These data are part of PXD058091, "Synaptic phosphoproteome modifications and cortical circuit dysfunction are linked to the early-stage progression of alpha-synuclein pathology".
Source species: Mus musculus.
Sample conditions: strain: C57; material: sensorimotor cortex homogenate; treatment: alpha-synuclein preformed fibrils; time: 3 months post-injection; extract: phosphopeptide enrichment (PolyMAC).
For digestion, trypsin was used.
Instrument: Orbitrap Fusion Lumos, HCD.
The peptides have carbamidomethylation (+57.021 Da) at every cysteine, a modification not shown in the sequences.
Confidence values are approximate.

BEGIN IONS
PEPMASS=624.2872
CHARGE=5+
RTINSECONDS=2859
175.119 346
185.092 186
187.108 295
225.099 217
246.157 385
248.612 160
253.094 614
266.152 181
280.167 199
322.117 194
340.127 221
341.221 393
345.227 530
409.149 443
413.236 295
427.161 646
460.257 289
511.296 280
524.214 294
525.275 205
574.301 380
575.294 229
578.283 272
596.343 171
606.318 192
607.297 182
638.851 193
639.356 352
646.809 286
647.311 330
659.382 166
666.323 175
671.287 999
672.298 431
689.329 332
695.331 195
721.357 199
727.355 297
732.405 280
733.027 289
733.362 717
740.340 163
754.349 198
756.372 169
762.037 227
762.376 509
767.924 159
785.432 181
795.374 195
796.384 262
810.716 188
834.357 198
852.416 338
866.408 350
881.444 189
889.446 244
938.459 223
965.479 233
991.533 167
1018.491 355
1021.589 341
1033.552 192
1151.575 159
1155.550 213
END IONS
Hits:
1. DHSSPFYSPSHNGLLADHHESLDNDVAR [0.99]
Molecular formula: C133H193N41O47
Explained intensity: 59%
Bond coverage: 20 of 27
Species: Mus musculus
Residues whose order the peaks leave open: D1-H2, P9-H11, G13-L14, L15-D17, S21-L22
Assigned peaks: 175.119: y1 | 185.092: int. SP | 225.099: a2 | 246.157: y2 | 253.094: b2 | 322.117: b3-H2O | 340.127: b3 | 345.227: y3 | 409.149: b4-H2O | 427.161: b4 | 460.257: y4 | 524.214: b5 | 574.301: y5 | 578.283: y10^2 | 646.809: y11^2 | 647.311: y11^2+i | 671.287: b6 | 672.298: y6-NH3 | 689.329: y6 | 733.027: y20^3 | 733.362: y20^3+i | 762.037: y21^3 | 762.376: y21^3+i | 796.384: y14^2 | 834.357: b7 | 881.444: y16^2 | 889.446: y8 | 938.459: y17^2 | 1018.491: y9 | 1155.550: y10